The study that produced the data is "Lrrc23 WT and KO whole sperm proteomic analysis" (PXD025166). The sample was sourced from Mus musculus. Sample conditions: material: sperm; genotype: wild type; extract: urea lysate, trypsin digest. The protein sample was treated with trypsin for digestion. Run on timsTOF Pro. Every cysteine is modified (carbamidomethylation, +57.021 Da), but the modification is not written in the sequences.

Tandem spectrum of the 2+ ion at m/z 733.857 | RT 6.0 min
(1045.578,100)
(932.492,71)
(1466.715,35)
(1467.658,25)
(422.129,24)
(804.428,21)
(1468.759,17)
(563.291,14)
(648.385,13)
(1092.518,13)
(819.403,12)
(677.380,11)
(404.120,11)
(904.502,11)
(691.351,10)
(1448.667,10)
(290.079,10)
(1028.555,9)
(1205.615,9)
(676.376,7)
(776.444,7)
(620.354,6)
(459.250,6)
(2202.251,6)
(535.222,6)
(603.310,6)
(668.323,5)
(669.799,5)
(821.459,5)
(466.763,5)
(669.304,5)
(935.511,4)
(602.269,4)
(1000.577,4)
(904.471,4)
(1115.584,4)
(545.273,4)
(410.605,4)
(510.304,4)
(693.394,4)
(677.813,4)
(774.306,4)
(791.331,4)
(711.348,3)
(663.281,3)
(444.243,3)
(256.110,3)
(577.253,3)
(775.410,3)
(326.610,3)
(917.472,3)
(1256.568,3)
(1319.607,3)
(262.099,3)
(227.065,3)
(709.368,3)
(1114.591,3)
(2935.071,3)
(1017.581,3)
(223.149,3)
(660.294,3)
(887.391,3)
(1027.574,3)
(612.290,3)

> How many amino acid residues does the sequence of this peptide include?
Residue count: 12.

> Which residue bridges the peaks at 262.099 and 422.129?
Spacing 160.030 -> cysteine (C) with carbamidomethylation, residue mass 160.031.

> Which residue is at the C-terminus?
It is asparagine (N).

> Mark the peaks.
y2 (262.099) | y3 (422.129) | y4 (535.222) | y5 (663.281) | y6 (791.331) | y10 (1256.568) | b5 (563.291) | b6 (676.376) | b7 (804.428) | b8 (932.492) | b9 (1045.578) | b10 (1205.615) | b10²⁺ (603.310) | y3-H2O (404.120) | y6-NH3 (774.306) | y7-NH3 (887.391) | b5-H2O (545.273) | b9-H2O (1027.574) | b9-NH3 (1028.555) | a6 (648.385) | a7 (776.444) | a8 (904.502) | a9 (1017.581) | internal CE (290.079) | internal PQSHIQ (691.351)

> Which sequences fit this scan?
IPQSHIQQICEN
ID confidence: almost certain
Alternative assignments: -

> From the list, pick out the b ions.
b5, b6, b7, b8, b9 and b10.

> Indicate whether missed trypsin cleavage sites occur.
Missed cleavages: none.